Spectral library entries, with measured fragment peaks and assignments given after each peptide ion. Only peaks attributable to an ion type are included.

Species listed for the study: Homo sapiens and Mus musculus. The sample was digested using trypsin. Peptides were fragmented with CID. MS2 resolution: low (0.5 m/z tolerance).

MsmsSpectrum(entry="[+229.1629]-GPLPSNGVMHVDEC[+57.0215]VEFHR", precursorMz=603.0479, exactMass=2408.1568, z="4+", data=[
    (1049.62,105,"b17++"),
    (976.03,157,"b16++ or y7"),
    (908.67,204,"y15++"),
    (864.75,363,"y14++"),
    (862.26,360,"b14++"),
    (807.85,558,"y13++"),
    (730.13,556,"y11++"),
    (687.19,104,"y5"),
    (664.11,185,"y10++"),
    (594.06,849,"b4"),
    (588.09,538,"y4"),
    (538.82,166,"y13+++"),
    (498.23,269,"b3 isotope"),
    (497.17,999,"b3"),
    (488.80,104,"y7++"),
    (487.08,121,"y11+++"),
    (459.17,205,"y3")
])
Conf.: 0.99

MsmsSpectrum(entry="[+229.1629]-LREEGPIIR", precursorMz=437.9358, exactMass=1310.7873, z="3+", data=[
    (684.27,63,"y6"),
    (611.30,109,"b3-NH3"),
    (569.81,827,"b8++"),
    (556.56,174,"y5 isotope"),
    (555.44,563,"y5"),
    (513.02,999,"b7++"),
    (498.51,424,"y4"),
    (482.24,84,"b2-NH3"),
    (456.55,185,"b6++"),
    (432.20,195,"precursor-H2O+++"),
    (401.18,89,"y3"),
    (379.38,428,"b4++"),
    (343.25,64,"b1"),
    (314.83,120,"b3++"),
    (288.17,101,"y2"),
    (271.14,60,"y2-NH3"),
    (250.00,198,"y4++ or b2++"),
    (175.10,337,"y1"),
    (158.03,75,"y1-NH3")
])
Conf.: 0.99